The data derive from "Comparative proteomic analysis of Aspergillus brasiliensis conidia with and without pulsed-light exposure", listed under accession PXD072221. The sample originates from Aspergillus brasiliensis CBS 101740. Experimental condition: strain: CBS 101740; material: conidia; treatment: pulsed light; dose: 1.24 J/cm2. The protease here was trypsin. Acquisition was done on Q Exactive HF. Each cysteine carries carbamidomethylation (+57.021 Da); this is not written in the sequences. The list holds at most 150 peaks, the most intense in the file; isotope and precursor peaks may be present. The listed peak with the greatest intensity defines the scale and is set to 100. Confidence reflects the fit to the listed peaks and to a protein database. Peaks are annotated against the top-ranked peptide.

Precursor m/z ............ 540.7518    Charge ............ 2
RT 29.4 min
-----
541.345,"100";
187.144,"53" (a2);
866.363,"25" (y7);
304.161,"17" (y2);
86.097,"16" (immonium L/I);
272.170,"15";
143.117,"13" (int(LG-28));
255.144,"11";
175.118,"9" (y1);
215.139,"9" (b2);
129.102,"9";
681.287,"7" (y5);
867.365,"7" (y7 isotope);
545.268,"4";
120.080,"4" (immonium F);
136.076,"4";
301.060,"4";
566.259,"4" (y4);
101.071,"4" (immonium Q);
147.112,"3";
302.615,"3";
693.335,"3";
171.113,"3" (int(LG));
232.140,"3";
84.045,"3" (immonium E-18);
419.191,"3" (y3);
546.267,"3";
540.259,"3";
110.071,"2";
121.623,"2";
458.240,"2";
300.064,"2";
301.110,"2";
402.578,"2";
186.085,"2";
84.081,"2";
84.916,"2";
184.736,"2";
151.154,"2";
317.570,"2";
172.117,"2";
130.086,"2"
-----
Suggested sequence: TLGQDFDER
Confidence: 0.99
PTMs: none | Chemical formula: C45H69N13O18 | Precursor error: +0.6 ppm | Backbone bonds with an ion: 6 of 8 | Protein: Prohibitin (ASPBRDRAFT_47879, A0A1L9U6N9) | Residues: 137-145 | Protein's organism: Aspergillus brasiliensis